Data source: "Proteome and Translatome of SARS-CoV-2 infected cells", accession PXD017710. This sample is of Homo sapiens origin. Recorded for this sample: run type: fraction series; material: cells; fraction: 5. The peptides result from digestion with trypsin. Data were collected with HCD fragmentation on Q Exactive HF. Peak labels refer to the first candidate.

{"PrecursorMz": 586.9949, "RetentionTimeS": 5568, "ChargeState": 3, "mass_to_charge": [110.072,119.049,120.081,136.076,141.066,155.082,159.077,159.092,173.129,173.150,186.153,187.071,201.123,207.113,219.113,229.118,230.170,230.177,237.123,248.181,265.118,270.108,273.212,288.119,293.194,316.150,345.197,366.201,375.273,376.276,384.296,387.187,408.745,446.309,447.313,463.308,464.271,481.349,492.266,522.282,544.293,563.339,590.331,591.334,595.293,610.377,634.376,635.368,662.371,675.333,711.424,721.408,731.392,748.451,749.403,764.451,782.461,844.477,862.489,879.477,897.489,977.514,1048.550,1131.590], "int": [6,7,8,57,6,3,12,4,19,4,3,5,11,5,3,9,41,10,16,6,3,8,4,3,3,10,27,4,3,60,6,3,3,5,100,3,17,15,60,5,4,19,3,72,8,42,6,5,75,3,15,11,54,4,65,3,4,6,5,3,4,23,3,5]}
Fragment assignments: 376.276 [y1 +K[TMT6plex]]; 447.313 [y2 +A]; 610.377 [y3 +Y]; 711.424 [y4 +T]; 782.461 [y5 +A]; 897.489 [y6 +D]; 345.197 [b1 +[TMT6plex]-D]; 492.266 [b2 +F]; 591.334 [b3 +V]; 662.371 [b4 +A]; 749.403 [b5 +S]; 862.489 [b6 +I]; 977.514 [b7 +D]; 1048.550 [b8 +A]; 764.451 [y5-H2O]; 879.477 [y6-H2O]; 731.392 [b5-H2O]; 844.477 [b6-H2O]; 1131.590 [b9-H2O]; 464.271 [a2]; 563.339 [a3]; 634.376 [a4]; 721.408 [a5]; 141.066 [AS-H2O internal]; 159.077 [AS internal]; 173.129 [SI-CO internal]; 187.071 [DA internal]; 201.123 [SI internal]; 229.118 [ID internal]; 237.123 [TY-CO internal]; 265.118 [TY internal]; 270.108 [DAT-H2O internal]; 288.119 [DAT internal]; 316.150 [SID internal]; 387.187 [ASID internal]; 120.081 [F immonium]; 136.076 [Y immonium]; 230.170 [tag ion]
Matches:
1) [TMT6plex]-DFVASIDATYAK[TMT6plex]: 99%
PTMs: a TMT 6/10/11-plex tag on the N-terminus and a TMT 6/10/11-plex tag on K12 | Elemental formula: C75[13C]8H129N15[15N]2O24 | Precursor error: +1.3 ppm | Matched intensity: 88% | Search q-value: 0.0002 | Protein match: DNA replication licensing factor MCM3 (MCM3, P25205) | Organism: Homo sapiens